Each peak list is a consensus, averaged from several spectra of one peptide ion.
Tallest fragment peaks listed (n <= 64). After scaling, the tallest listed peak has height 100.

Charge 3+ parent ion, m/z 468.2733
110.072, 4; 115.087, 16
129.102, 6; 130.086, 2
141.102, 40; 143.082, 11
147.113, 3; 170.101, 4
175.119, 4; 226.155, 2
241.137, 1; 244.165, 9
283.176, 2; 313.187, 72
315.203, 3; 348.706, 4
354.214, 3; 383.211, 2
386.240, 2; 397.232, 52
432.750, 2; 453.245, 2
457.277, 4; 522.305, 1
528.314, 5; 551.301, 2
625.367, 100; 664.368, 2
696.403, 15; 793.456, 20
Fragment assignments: y1 +K (147.113) | y2 +P (244.165) | y3 +A (315.203) | y4 +A (386.240) | y5 +A (457.277) | y6 +A (528.314) | y7 +P (625.367) | y7++ (313.187) | y8 +A (696.403) | y8++ (348.706) | y9 +P (793.456) | y9++ (397.232) | y10++ +A (432.750) | y1-H2O (129.102) | y1-NH3 (130.086) | y2-H2O (226.155) | int AA-CO (115.087) | int AA (143.082)
ID: PIEKAAPAPAAAAPK
Assignment confidence: 0.99
Modified residues: none | Chemical formula: C64H107N17O18 | Bond coverage: 10 of 14

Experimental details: Sample source (organism): Escherichia coli. The fragmentation method was HCD.